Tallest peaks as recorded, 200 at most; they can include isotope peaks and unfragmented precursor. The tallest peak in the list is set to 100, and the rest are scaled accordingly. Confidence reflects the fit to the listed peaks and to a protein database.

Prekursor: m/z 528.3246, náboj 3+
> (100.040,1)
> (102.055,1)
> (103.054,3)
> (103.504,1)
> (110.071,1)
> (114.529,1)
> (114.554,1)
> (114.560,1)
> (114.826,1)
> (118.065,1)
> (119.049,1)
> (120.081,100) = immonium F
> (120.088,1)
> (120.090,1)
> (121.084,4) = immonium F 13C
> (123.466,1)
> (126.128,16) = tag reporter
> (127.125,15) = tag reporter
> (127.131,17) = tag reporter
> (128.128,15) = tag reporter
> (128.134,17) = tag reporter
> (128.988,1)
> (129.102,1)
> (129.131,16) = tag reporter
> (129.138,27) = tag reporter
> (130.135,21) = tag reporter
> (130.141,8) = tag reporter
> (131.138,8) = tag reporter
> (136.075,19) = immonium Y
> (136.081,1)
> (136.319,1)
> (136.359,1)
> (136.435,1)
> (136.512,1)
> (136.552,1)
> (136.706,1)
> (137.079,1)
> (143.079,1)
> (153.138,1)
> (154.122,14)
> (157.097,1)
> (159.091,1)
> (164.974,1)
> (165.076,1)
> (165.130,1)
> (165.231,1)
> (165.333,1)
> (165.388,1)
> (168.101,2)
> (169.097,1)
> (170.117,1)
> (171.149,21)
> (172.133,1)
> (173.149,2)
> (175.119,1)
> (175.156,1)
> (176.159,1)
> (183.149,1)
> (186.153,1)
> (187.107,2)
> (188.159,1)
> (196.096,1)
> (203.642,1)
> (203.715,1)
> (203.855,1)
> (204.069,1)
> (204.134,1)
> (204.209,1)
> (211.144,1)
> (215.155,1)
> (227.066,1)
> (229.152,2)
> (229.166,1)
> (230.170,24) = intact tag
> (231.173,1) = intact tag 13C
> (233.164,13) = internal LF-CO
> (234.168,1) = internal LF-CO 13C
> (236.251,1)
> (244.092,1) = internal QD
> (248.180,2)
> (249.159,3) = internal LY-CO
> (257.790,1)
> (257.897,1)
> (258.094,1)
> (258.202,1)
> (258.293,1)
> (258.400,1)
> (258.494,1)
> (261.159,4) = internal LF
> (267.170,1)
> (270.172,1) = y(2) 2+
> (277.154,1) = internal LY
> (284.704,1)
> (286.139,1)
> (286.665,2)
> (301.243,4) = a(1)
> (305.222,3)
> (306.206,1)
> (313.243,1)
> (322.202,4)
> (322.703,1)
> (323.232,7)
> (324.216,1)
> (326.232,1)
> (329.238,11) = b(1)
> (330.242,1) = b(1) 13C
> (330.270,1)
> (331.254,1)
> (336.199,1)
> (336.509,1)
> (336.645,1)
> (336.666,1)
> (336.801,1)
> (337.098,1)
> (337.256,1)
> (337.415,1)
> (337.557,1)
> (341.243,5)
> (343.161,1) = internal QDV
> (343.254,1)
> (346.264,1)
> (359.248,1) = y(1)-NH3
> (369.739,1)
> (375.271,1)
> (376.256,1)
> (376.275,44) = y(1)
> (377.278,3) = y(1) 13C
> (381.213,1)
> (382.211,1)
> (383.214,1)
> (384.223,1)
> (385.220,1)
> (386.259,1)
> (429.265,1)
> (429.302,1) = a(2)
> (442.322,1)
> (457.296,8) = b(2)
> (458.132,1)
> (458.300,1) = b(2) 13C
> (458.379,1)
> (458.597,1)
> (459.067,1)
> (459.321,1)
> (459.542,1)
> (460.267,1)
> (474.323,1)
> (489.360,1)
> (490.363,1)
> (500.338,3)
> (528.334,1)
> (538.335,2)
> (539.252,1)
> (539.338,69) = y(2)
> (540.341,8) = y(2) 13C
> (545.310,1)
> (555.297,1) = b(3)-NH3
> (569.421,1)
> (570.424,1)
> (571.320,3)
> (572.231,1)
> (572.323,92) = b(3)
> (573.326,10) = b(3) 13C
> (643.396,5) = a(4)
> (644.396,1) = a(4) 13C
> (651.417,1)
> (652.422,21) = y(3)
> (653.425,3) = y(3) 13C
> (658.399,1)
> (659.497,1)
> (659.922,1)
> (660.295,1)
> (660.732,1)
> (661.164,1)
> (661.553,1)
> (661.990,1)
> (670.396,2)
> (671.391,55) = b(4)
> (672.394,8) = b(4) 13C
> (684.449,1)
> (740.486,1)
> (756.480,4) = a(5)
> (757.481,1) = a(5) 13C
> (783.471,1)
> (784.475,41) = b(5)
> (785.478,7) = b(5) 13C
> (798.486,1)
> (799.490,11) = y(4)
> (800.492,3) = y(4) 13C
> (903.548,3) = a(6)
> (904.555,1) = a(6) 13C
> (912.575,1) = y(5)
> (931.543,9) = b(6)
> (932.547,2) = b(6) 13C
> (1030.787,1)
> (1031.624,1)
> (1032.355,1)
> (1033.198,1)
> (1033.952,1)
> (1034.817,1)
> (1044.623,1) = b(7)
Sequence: (tmt)-VQDVLFLYK(tmt) (0.99)
Modified residues: a TMT 6/10/11-plex tag on the N-terminus and a TMT 6/10/11-plex tag on K9
Formula: C71[13C]8H125N13[15N]2O18
Monoisotopic mass: 1581.9536 Da
Mass error: -1.0 ppm
Protein match: Protein FAM234A (Fam234a, Q8C0Z1)
Residues: 105-113
Protein's organism: Mus musculus
Neutral mass: 1581.952 Da

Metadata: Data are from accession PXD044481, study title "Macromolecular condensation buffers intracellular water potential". The material is from Mus musculus. Conditions of this sample: material: primary lung fibroblasts; tmt channels: control, hypoosmotic, hyperosmotic, low temperature, high temperature (duplicates) mixed in one run. Digested with trypsin. The spectra come from Q Exactive, and fragmentation was by HCD.